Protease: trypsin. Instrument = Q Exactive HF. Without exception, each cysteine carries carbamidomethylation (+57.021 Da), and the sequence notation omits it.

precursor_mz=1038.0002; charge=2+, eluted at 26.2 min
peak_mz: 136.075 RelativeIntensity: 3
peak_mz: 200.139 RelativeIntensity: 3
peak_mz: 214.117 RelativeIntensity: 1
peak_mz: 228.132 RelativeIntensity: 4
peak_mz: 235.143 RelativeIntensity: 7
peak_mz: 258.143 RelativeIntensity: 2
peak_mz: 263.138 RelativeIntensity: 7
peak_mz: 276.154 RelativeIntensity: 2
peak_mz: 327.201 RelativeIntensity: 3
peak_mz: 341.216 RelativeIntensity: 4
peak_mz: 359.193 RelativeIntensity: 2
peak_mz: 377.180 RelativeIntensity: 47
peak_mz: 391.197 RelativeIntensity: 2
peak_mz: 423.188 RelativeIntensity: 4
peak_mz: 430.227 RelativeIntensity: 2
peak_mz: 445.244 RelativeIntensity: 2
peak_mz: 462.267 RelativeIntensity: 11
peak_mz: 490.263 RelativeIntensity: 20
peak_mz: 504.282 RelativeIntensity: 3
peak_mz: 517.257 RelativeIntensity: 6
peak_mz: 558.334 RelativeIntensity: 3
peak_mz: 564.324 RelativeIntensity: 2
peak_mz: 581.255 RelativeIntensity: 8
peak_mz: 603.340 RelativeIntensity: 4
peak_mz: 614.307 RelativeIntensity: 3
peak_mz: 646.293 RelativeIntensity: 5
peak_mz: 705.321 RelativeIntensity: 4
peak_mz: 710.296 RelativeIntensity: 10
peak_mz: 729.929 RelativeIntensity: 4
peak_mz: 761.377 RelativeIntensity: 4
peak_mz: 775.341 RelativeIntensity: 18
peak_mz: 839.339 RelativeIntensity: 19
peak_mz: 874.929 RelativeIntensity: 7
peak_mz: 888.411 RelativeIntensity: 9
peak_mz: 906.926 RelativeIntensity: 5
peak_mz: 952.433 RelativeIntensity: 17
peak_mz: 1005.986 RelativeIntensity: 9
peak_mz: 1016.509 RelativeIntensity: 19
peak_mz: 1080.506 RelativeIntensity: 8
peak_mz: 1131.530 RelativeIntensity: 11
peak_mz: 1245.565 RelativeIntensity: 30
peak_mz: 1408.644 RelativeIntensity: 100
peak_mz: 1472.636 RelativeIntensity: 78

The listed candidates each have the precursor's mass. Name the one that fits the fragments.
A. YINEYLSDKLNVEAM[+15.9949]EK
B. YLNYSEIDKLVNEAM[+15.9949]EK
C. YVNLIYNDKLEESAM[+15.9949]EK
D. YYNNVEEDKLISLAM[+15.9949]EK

C
How many b and y ions match? 3 for A, 4 for B, 13 for C and 3 for D.

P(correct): 0.99
Ions assigned: imm(Y) (136.075); NL-CO internal (200.139); VN internal (214.117); NL internal (228.132); a(2) (235.143); y(2)-H2O (258.143); b(2) (263.138); y(2) (276.154); VNL internal (327.201); NLI internal (341.216); y(3)-CH4SO (359.193); b(3) (377.180); IYN internal (391.197); y(3) (423.188); y(4)-CH4SO (430.227); a(4) (462.267); b(4) (490.263); y(5)-CH4SO (517.257); y(5) (581.255); b(5) (603.340); y(11)-H2O++ (646.293); y(6) (710.296); y(7)-CH4SO (775.341); y(7) (839.339); y(15)-CH4SO++ (874.929); y(15)++ (906.926); y(8) (952.433); y(9) (1080.506); y(12)-CH4SO (1408.644); y(12) (1472.636)